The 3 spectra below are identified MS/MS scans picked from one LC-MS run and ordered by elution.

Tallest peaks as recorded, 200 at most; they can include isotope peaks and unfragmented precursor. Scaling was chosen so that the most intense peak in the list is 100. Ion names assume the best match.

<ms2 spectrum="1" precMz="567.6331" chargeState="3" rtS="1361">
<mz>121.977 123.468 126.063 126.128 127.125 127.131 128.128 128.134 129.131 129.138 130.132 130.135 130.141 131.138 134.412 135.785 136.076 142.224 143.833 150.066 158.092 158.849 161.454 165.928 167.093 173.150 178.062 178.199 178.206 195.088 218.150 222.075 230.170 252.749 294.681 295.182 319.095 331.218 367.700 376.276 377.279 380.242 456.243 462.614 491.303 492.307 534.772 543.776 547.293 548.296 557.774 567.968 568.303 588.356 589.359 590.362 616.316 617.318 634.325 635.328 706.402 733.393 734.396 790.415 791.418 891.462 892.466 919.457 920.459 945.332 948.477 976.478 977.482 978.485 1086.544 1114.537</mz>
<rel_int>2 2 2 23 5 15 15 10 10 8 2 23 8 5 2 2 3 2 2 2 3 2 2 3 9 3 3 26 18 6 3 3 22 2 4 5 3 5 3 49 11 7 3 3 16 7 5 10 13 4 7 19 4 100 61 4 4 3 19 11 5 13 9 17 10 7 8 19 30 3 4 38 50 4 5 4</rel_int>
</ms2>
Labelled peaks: {"126.128": "reporter", "127.125": "reporter", "127.131": "reporter", "128.128": "reporter", "128.134": "reporter", "129.131": "reporter", "129.138": "reporter", "130.132": "reporter", "130.135": "reporter", "130.141": "reporter", "131.138": "reporter", "167.093": "int(GH-CO)", "195.088": "int(GH)", "230.170": "cleaved tag", "294.681": "y3++", "331.218": "b1+", "376.276": "y1+", "377.279": "y1+ M+1", "456.243": "y6++", "491.303": "y2+", "492.307": "y2+ M+1", "547.293": "b3+", "548.296": "b3+ M+1", "588.356": "y3+", "589.359": "y3+ M+1", "590.362": "y3+ M+2", "616.316": "b4-H2O+", "617.318": "b4-H2O+ M+1", "634.325": "b4+", "635.328": "b4+ M+1", "733.393": "b5+", "734.396": "b5+ M+1", "790.415": "b6+", "791.418": "b6+ M+1", "891.462": "a7+", "919.457": "b7+", "976.478": "b8+"}
Candidate sequences:
- (+229.16)-TSESVGEGHPDK(+229.16) [99%]
Elemental formula: C66[13C]8H119N17[15N]2O26 | Bonds covered: 10 of 11 | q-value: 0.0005

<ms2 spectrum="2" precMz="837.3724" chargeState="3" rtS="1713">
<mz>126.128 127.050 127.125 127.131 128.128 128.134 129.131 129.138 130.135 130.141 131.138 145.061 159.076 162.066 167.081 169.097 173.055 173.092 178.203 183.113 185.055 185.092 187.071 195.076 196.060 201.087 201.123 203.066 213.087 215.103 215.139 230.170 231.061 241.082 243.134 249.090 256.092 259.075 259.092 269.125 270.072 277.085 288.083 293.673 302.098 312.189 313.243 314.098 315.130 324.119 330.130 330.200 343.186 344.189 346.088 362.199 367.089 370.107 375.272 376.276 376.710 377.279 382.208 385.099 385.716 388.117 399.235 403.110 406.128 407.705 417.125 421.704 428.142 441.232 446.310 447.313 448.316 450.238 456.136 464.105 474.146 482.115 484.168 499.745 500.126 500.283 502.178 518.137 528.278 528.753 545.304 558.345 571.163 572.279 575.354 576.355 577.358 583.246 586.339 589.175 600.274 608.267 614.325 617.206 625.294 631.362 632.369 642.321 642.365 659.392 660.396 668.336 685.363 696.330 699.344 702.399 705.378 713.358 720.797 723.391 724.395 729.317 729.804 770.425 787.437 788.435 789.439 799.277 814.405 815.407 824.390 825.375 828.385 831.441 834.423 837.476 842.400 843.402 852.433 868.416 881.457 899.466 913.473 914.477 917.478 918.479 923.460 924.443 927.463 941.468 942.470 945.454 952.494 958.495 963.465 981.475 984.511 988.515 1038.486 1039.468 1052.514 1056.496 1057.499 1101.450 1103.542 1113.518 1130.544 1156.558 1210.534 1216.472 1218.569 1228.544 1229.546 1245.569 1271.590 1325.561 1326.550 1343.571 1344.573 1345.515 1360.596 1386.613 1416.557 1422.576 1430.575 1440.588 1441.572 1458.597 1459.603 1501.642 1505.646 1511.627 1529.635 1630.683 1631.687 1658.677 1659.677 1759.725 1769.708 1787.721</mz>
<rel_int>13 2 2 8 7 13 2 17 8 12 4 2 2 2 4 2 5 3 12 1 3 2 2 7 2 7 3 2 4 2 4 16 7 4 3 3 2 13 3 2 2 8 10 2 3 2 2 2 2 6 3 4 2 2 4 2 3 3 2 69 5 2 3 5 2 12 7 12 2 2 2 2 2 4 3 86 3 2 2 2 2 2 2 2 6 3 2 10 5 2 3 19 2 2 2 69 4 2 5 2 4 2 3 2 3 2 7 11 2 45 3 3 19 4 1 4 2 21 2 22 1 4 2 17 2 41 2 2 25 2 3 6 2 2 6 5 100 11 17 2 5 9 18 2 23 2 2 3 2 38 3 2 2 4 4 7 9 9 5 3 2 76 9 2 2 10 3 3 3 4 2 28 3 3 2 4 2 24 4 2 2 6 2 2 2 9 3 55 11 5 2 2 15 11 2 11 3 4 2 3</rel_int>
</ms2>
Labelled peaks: {"126.128": "reporter", "127.125": "reporter", "127.131": "reporter", "128.128": "reporter", "128.134": "reporter", "129.131": "reporter", "129.138": "reporter", "130.135": "reporter", "130.141": "reporter", "131.138": "reporter", "145.061": "int(DG-CO)", "159.076": "int(DA-CO)", "173.055": "int(DG)", "173.092": "int(AE-CO)", "187.071": "int(DA)", "201.087": "int(AE)", "203.066": "int(DD-CO)", "215.103": "int(VD)", "215.139": "a2+", "230.170": "cleaved tag", "231.061": "int(DD)", "241.082": "int(EE-H2O)", "243.134": "b2+", "249.090": "int(EM(+15.99)-CO)", "259.075": "int(EM(+15.99)-H2O)", "259.092": "int(EE)", "277.085": "int(EM(+15.99))", "288.083": "int(DGD)", "302.098": "int(DDA)", "315.130": "int(ENA)", "330.130": "int(AEE)", "330.200": "y4-CH4SO++", "346.088": "int(DDD)", "362.199": "y4++", "376.276": "y1+", "377.279": "y1+ M+1", "382.208": "b3-NH3+", "388.117": "int(EEM(+15.99)-H2O)", "399.235": "b3+", "403.110": "int(DGDD)", "406.128": "int(EEM(+15.99))", "417.125": "int(DDDA)", "421.704": "b7++", "447.313": "y2+", "448.316": "y2+ M+1", "500.283": "a4+", "528.278": "b4+", "528.753": "b9++", "558.345": "y3-H2O+", "576.355": "y3+", "577.358": "y3+ M+1", "614.325": "a5+", "625.294": "b5-NH3+", "642.321": "b5+", "659.392": "y4-CH4SO+", "660.396": "y4-CH4SO+ M+1", "685.363": "a6+", "696.330": "b6-NH3+", "705.378": "y4-H2O+", "713.358": "b6+", "720.797": "b13-H2O++", "723.391": "y4+", "724.395": "y4+ M+1", "729.804": "b13++", "788.435": "y5-CH4SO+", "789.439": "y5-CH4SO+ M+1", "814.405": "a7+", "815.407": "a7+ M+1", "824.390": "b7-H2O+", "825.375": "b7-NH3+", "834.423": "y5-H2O+", "842.400": "b7+", "843.402": "b7+ M+1", "852.433": "y5+", "913.473": "a8+", "914.477": "a8+ M+1", "917.478": "y6-CH4SO+", "918.479": "y6-CH4SO+ M+1", "923.460": "b8-H2O+", "924.443": "b8-NH3+", "941.468": "b8+", "942.470": "b8+ M+1", "963.465": "y6-H2O+", "981.475": "y6+", "988.515": "y7-CH4SO+", "1038.486": "b9-H2O+", "1039.468": "b9-NH3+", "1052.514": "y7+", "1056.496": "b9+", "1057.499": "b9+ M+1", "1103.542": "y8-CH4SO+", "1113.518": "b10+", "1210.534": "b11-H2O+", "1218.569": "y9-CH4SO+", "1228.544": "b11+", "1229.546": "b11+ M+1", "1325.561": "b12-H2O+", "1343.571": "b12+", "1344.573": "b12+ M+1", "1440.588": "b13-H2O+", "1441.572": "b13-NH3+", "1458.597": "b13+", "1459.603": "b13+ M+1", "1501.642": "a14+", "1505.646": "y12-CH4SO+", "1511.627": "b14-H2O+", "1529.635": "b14+", "1630.683": "a15+", "1631.687": "a15+ M+1", "1658.677": "b15+", "1659.677": "b15+ M+1", "1759.725": "a16+", "1769.708": "b16-H2O+", "1787.721": "b16+"}
Candidate sequences:
- LERENAEVDGDDDAEEM(+15.99)EAK(+229.16) [99%]
Elemental formula: C97[13C]4H161N26[15N]O45S | Bonds covered: 18 of 19 | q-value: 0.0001 | Protein's organism: Mus musculus

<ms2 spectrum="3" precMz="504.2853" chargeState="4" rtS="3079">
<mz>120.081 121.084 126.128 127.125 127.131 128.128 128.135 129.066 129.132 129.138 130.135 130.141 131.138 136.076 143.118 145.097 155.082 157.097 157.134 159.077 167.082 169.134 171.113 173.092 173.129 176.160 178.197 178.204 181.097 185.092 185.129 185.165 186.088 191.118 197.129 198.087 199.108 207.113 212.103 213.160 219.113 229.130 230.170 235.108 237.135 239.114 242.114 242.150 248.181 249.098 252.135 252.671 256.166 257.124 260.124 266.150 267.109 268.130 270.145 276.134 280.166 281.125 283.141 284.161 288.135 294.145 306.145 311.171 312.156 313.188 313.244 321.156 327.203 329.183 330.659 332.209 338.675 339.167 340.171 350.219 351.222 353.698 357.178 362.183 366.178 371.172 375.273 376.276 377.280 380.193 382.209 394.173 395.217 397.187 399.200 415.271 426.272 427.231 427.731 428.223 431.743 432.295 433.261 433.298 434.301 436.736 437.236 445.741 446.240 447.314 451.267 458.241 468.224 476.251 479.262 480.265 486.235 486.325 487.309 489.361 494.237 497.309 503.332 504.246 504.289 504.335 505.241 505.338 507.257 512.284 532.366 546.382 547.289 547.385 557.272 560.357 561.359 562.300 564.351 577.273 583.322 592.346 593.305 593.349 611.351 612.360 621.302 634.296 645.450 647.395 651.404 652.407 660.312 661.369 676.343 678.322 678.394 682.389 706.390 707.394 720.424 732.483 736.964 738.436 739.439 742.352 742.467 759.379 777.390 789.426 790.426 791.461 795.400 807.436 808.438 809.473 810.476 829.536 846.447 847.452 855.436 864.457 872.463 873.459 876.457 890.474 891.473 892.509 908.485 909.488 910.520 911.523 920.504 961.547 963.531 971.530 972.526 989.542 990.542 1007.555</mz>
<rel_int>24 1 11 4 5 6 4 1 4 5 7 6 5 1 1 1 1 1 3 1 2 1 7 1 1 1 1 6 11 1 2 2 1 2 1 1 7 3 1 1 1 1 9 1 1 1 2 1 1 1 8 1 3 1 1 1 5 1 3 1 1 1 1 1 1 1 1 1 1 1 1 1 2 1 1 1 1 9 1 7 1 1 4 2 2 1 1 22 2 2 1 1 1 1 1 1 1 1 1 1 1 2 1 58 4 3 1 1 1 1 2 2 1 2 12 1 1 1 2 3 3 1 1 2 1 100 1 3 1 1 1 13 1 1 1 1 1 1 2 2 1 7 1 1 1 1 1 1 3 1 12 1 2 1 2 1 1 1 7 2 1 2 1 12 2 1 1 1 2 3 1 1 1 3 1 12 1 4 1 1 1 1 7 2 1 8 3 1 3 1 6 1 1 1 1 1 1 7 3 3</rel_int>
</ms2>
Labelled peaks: {"120.081": "immonium F", "121.084": "immonium F M+1", "126.128": "reporter", "127.125": "reporter", "127.131": "reporter", "128.128": "reporter", "128.135": "reporter", "129.066": "int(AG)", "129.132": "reporter", "129.138": "reporter", "130.135": "reporter", "130.141": "reporter", "131.138": "reporter", "145.097": "int(TA-CO)", "155.082": "int(TA-H2O)", "159.077": "int(AS)", "169.134": "int(VP-CO)", "171.113": "int(PT-CO)", "173.092": "int(TA)", "181.097": "int(PT-H2O)", "185.165": "a2+", "191.118": "int(FA-CO)", "197.129": "int(VP)", "199.108": "int(PT)", "207.113": "int(SF-CO)", "213.160": "b2+", "219.113": "int(FA)", "230.170": "cleaved tag", "235.108": "int(SF)", "237.135": "int(VH)", "239.114": "int(HE-CO)", "242.114": "int(TAS-H2O)", "249.098": "int(HE-H2O)", "252.135": "int(PTA-H2O)", "252.671": "y3++", "260.124": "int(TAS)", "267.109": "int(HE)", "270.145": "int(PTA)", "276.134": "int(FAG)", "288.135": "int(ASF-H2O)", "306.145": "int(ASF)", "311.171": "int(LNT-H2O)", "329.183": "int(LNT)", "332.209": "b3-H2O+", "339.167": "int(ELN-H2O)", "340.171": "int(ELN-H2O) M+1", "350.219": "b3+", "351.222": "b3+ M+1", "353.698": "b6++", "357.178": "int(ELN)", "362.183": "int(HEL-H2O)", "366.178": "int(VHE)", "376.276": "y1+", "377.280": "y1+ M+1", "380.193": "int(HEL)", "395.217": "b7-H2O++", "433.298": "y2+", "434.301": "y2+ M+1", "445.741": "b8-H2O++", "446.240": "b8-H2O++ M+1", "451.267": "a4+", "479.262": "b4+", "480.265": "b4+ M+1", "486.325": "y3-H2O+", "487.309": "y3-NH3+", "494.237": "int(HELN)", "504.246": "int(PTASF)", "504.289": "precursor++++", "564.351": "a5+", "592.346": "b5+", "593.349": "b5+ M+1", "651.404": "y4+", "652.407": "y4+ M+1", "678.394": "a6+", "706.390": "b6+", "707.394": "b6+ M+1", "720.424": "y5-H2O+", "738.436": "y5+", "739.439": "y5+ M+1", "789.426": "b7-H2O+", "790.426": "b7-H2O+ M+1", "791.461": "y6-H2O+", "807.436": "b7+", "808.438": "b7+ M+1", "809.473": "y6+", "810.476": "y6+ M+1", "890.474": "b8-H2O+", "891.473": "b8-H2O+ M+1", "892.509": "y7-H2O+", "908.485": "b8+", "909.488": "b8+ M+1", "910.520": "y7+", "911.523": "y7+ M+1", "989.542": "b9-H2O+", "990.542": "b9-H2O+ M+1", "1007.555": "b9+"}
Candidate sequences:
- IVHELNTTVPTASFAGK(+229.16) [99%]
Elemental formula: C88[13C]4H149N22[15N]O27 | Bonds covered: 15 of 16 | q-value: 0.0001 | Protein's organism: Mus musculus

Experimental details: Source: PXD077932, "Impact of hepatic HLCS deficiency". The sample comes from Mus musculus. The sample: run type: fraction series; material: liver; genotype: Hlcs floxed; time: 24 h fasted; tmt mix: eGFP-injected control and iCre-injected Hlcs liver knockout; fraction: 4. The protein sample was treated with trypsin for digestion. The mass spectrometer used was Orbitrap Fusion Lumos, with HCD as the fragmentation method.